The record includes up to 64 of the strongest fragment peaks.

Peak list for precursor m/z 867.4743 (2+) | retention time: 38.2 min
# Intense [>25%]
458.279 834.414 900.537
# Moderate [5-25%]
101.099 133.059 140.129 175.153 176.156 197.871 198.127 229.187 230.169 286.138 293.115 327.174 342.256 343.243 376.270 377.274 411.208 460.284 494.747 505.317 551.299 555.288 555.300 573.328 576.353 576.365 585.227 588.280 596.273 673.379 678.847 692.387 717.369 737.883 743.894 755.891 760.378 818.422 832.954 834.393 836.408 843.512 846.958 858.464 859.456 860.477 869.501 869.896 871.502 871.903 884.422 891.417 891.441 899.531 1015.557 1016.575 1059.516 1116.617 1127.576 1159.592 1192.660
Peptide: (tmt)-LDNFDGPAVAEK(tmt) (confidence 0.99)
Modifications: a TMT 6/10/11-plex tag on the N-terminus and a TMT 6/10/11-plex tag on K12 | Chemical formula: C72[13C]8H126N16[15N]2O24 | Theoretical neutral mass: 1732.9401 Da | Precursor error: -3.5 ppm | Share of listed intensity explained: 45% | Bond coverage: 8 of 11 | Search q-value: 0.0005 | Protein match: Clathrin heavy chain (HaLaN_25106, A0A699ZW24) | Residues: 109-120 | Measured neutral mass: 1732.934 Da | Order taken from the database: L1-D2, N3-F4, P7-A8
Annotated peaks: 376.270 is y1, 505.317 is y2, 576.353 is y3, 843.512 is y6, 900.537 is y7, 1015.557 is y8, 458.279 is b2, 834.414 is b5, 891.441 is b6, 1059.516 is b8, 555.300 is b3-NH3, 858.464 is p-H2O++, 230.169 is tag ion

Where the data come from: Conditions of this sample: organism: Haematococcus pluvialis; material: extracellular vesicles from culture medium; treatment: high light (350 µmol/m2/s) and sodium acetate (45 mM) stress; extract: exosome protein extraction kit, tryptic peptides; method: TMT labelling, HPLC fractionation, LC-MS/MS. The proteins were cleaved with trypsin.